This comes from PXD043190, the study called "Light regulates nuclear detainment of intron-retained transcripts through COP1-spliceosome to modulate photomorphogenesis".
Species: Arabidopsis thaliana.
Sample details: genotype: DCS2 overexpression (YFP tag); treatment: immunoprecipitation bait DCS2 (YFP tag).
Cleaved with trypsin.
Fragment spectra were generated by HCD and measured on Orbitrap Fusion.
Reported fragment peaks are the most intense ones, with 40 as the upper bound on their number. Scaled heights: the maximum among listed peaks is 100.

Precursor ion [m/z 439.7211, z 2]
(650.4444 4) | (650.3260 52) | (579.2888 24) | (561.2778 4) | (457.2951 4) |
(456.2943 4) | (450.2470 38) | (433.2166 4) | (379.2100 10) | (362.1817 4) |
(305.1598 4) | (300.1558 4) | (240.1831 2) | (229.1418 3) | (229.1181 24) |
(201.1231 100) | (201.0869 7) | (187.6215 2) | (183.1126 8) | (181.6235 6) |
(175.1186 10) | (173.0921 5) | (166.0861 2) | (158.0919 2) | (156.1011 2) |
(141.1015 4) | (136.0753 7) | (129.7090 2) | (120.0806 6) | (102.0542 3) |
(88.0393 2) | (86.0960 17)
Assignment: DLAEAGFR
Confidence: 99%
Mods: none | Molecular formula: C38H59N11O13 | Theoretical neutral mass: 877.4294 Da | Precursor error: -2.0 ppm | Matched intensity: 86% | Bond coverage: 5 of 7 | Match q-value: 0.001 | Neutral mass: 877.428 Da
Identified fragments: {"imm(L/I)": 86.0960, "a1": 88.0393, "imm(E)": 102.0542, "imm(F)": 120.0806, "y1-NH3": 158.0919, "int(AE-CO)": 173.0921, "y1": 175.1186, "int(AE)": 201.0869, "a2": 201.1231, "b2": 229.1181, "b3": 300.1558, "y2-NH3": 305.1598, "y3-NH3": 362.1817, "y3": 379.2100, "y4-NH3": 433.2166, "y4": 450.2470, "y5-H2O": 561.2778, "y5": 579.2888, "y6": 650.3260}